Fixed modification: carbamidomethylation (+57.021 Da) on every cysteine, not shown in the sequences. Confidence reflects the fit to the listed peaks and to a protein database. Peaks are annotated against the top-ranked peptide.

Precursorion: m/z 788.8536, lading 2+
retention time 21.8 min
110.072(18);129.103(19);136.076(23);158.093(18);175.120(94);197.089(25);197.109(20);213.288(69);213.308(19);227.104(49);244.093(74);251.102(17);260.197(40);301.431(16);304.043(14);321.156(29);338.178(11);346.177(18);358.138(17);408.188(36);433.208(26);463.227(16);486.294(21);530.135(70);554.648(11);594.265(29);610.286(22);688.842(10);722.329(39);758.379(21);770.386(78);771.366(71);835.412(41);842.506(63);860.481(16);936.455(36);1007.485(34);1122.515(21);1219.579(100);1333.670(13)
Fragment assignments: 175.120 is y1, 463.227 is y4, 594.265 is y5, 722.329 is y6, 835.412 is y7, 936.455 is y8, 1007.485 is y9, 1122.515 is y10, 1219.579 is y11, 610.286 is y11^2, 244.093 is b2, 358.138 is b3, 158.093 is y1-NH3
Leading candidate: DQNPDATLQMSNSR, 99%
Modifications: none
Precursor mass error: -1.3 ppm
Matched intensity: 40%
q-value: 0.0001
Organism: Danio rerio
Residues whose order the peaks leave open: D1-Q2, S11-S13

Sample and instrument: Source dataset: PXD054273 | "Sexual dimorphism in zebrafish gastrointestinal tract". organism=Danio rerio. Recorded for this sample: material: gastrointestinal tract. Protein digestion was performed with trypsin. The measurements used Q Exactive HF as the mass spectrometer and HCD for fragmentation.